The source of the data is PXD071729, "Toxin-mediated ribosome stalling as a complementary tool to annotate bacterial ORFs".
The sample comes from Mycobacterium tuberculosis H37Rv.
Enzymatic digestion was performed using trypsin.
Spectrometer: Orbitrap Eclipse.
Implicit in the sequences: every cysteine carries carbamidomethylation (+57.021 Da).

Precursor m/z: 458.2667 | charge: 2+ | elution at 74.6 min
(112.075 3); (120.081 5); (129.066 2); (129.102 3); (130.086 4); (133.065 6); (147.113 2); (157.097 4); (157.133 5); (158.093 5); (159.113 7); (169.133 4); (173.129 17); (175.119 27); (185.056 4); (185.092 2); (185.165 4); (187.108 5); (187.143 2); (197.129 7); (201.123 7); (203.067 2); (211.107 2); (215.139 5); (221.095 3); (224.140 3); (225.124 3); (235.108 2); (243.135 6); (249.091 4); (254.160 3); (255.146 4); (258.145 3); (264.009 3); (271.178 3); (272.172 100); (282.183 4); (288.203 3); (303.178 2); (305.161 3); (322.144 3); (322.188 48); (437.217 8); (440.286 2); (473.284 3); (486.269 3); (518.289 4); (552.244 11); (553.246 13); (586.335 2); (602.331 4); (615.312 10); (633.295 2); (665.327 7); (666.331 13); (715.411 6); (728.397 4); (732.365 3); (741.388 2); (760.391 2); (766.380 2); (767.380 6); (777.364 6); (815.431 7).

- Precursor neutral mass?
  By the relation M = (m/z − 1.00728) × 2, M is 914.519 Da.

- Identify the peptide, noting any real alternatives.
  1. TVIEAVGAR 99%

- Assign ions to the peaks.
  y1-NH3 158.093 | a2 173.129 | y1 175.119 | b2 201.123 | y3 303.178 | y5 473.284 | y6 602.331 | y7 715.411
Apparently also in the isolation window: VSIEVDPR, charge 2, m/z 457.75; its peaks: b2 187.108 | y2 272.172 | y4 486.269 | y5 615.312 | y6 728.397 | y7 815.431